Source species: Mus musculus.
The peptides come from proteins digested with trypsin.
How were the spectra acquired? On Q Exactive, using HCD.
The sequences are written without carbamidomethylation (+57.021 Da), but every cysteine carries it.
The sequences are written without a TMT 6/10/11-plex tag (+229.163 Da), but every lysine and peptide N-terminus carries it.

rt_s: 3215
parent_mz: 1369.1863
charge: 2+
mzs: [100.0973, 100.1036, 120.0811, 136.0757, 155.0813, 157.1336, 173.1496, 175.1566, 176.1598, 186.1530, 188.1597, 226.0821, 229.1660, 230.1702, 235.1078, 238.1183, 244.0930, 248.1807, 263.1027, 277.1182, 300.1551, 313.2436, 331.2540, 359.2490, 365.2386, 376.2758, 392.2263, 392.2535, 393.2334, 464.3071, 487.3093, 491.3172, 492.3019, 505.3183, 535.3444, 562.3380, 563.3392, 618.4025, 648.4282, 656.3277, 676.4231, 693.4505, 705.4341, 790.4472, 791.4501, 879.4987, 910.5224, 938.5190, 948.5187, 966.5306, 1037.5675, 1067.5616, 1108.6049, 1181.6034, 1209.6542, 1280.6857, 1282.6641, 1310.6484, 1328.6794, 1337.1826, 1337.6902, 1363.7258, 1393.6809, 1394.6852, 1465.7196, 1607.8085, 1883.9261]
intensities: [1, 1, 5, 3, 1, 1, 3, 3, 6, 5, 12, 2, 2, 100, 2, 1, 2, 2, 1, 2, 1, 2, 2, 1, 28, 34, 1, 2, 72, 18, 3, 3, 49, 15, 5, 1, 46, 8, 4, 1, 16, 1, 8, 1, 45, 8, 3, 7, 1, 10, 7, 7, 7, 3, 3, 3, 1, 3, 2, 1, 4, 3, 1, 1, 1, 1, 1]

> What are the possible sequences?
  YVALDFENEM(ox)ATAASSSSLEK (confidence 0.99)

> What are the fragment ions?
376.2758	y1
505.3183	y2
618.4025	y3
705.4341	y4
879.4987	y6
966.5306	y7
1037.5675	y8
1108.6049	y9
1209.6542	y10
1280.6857	y11
393.2334	b1
492.3019	b2
563.3392	b3
676.4231	b4
791.4501	b5
938.5190	b6
1067.5616	b7
1181.6034	b8
1310.6484	b9
359.2490	y1-NH3
487.3093	y2-H2O
948.5187	y7-H2O
1363.7258	y12-CH4SO
1393.6809	b10-CH4SO
365.2386	a1
464.3071	a2
535.3444	a3
648.4282	a4
910.5224	a6
1337.1826	precursor-CH4SO 2+
226.0821	internal EN-H2O
235.1078	internal DF-CO
244.0930	internal EN
263.1027	internal DF
277.1182	internal FE
300.1551	internal ALD
120.0811	imm. F
136.0757	imm. Y
230.1702	intact tag
1394.6852	b10-CH4SO M+1